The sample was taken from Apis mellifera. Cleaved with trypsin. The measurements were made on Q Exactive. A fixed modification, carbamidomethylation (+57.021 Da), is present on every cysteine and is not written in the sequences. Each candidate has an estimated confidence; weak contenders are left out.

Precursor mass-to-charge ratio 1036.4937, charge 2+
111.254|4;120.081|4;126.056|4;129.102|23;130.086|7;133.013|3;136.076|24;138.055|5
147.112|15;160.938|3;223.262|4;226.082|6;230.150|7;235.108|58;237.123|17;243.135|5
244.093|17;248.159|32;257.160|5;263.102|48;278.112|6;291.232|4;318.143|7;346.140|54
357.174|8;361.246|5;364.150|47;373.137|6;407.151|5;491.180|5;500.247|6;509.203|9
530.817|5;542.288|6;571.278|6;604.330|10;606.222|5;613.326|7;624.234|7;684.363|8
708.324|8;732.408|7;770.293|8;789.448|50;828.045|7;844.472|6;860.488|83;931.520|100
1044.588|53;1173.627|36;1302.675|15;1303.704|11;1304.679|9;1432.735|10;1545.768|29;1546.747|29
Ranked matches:
- DFTYNEEELAAGKNEITK 99%
PTMs: none
Precursor mass error: -0.8 ppm
Matched intensity: 80%
Bonds covered: 13 of 17
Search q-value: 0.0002
Source protein: V-type proton ATPase subunit C (LOC411892, A0A7M7GQB6)
Residues: 302-319
Precursor neutral mass: 2070.973 Da
Residues whose order the peaks leave open: D1-F2, N5-E6, G12-K13, N14-E15
Annotated peaks: 931.52 -> y9+ | 860.49 -> y8+ | 235.11 -> a2+ | 346.14 -> b3-H2O+ | 1044.59 -> y10+ | 789.45 -> y7+ | 263.10 -> b2+ | 364.15 -> b3+ | 1173.63 -> y11+ | 248.16 -> y2+ | 1545.77 -> y14+ | 136.08 -> imm Y | 129.10 -> y1-H2O+ | 244.09 -> int NE | 147.11 -> y1+ | 1302.68 -> y12+ | 604.33 -> y5+ | 509.20 -> b4-H2O+ | 770.29 -> b6+ | 357.17 -> int NEI | 230.15 -> y2-H2O+ | 624.23 -> b5-NH3+ | 130.09 -> y1-NH3+ | 373.14 -> int NEE | 226.08 -> int NE-H2O | 278.11 -> int YN | 361.25 -> y3+ | 257.16 -> int AGK | 243.14 -> int EL | 120.08 -> imm F